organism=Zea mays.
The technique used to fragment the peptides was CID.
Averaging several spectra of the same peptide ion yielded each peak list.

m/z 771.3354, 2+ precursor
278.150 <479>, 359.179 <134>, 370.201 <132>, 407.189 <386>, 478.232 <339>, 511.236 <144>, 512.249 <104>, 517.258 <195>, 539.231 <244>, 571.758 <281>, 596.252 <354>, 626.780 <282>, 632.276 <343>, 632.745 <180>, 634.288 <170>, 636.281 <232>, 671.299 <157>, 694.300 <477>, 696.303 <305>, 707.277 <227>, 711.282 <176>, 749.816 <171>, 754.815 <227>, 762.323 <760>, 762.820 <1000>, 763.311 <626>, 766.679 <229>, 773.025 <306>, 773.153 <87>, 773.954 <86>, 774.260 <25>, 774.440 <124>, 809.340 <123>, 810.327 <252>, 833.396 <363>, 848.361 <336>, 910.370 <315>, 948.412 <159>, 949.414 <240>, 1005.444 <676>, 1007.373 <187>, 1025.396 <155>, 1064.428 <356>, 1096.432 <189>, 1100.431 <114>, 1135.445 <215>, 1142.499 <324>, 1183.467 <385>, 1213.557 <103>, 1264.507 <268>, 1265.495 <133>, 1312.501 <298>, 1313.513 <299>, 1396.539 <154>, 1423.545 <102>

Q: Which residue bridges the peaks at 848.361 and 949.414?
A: Difference 101.053, in line with threonine (T) (residue mass 101.048).

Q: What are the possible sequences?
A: {"KTESADTDTDAEMK": "99%"}

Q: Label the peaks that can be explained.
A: y2 278.15 | b3 359.18 | y3 407.19 | y4 478.23 | b5 517.26 | b6 632.28 | b12(2+) 632.75 | y6 694.30 | y13(2+) 707.28 | p-H2O(2+) 762.32 | p-NH3(2+) 762.82 | p-NH3(2+) isotope 763.31 | y7 809.34 | b8 848.36 | y8 910.37 | b9 949.41 | y9-H2O 1007.37 | y9 1025.40 | b10 1064.43 | y10 1096.43 | b11 1135.45 | y11 1183.47 | b12 1264.51 | b12 isotope 1265.50 | y12 1312.50 | y12 isotope 1313.51 | y13-NH3 1396.54

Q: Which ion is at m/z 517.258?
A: m/z 517.258 corresponds to b5, i.e. the first 5 residues (KTESA), charge 1+.

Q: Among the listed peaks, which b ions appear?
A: b3, b5, b6, b8, b9, b10, b11 and b12.